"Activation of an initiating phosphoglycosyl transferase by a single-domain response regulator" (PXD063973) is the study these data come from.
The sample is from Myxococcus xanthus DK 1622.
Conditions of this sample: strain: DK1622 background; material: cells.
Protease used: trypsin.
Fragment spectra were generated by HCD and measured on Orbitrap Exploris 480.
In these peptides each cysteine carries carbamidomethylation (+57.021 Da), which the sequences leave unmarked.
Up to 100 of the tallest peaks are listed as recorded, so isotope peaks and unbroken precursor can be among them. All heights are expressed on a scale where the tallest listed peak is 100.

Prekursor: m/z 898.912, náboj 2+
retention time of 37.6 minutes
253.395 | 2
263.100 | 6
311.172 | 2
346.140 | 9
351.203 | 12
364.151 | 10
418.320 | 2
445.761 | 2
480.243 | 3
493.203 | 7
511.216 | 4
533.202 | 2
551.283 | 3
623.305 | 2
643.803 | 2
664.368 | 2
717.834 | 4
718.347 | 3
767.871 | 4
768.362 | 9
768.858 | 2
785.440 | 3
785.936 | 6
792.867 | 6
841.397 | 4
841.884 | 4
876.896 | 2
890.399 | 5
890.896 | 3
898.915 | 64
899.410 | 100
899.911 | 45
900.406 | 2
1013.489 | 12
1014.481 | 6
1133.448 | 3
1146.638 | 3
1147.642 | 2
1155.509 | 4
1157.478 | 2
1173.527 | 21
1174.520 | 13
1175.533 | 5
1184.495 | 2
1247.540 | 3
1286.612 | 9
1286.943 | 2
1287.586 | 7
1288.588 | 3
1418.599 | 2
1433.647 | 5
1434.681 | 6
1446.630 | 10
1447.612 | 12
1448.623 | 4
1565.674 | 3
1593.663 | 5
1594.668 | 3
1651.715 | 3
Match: DFTFICPTEIAEFGK, carrying a sodium ion in place of a proton (+21.982 Da) at an undetermined site
Posterior probability: 90%
Protein: Alkyl hydroperoxide reductase C (ahpC, Q1DC07)
Protein positions: 46-60
Species: Myxococcus xanthus
Matched peaks: {"263.100": "b2", "346.140": "b3-H2O", "351.203": "y3", "364.151": "b3", "480.243": "y4", "493.203": "b4-H2O", "511.216": "b4", "551.283": "y5", "643.803": "y11++", "664.368": "y6", "767.871": "y13++", "841.397": "y14++", "890.399": "parent-NH3++", "890.896": "parent-NH3++ isotope", "898.915": "parent++", "899.410": "parent++ isotope", "899.911": "parent++ 2nd isotope", "900.406": "parent++ 3rd isotope", "1013.489": "y9", "1133.448": "b9", "1155.509": "y10-H2O", "1173.527": "y10", "1174.520": "y10 isotope", "1175.533": "y10 2nd isotope", "1286.612": "y11", "1433.647": "y12", "1446.630": "b12", "1593.663": "b13", "1594.668": "b13 isotope"}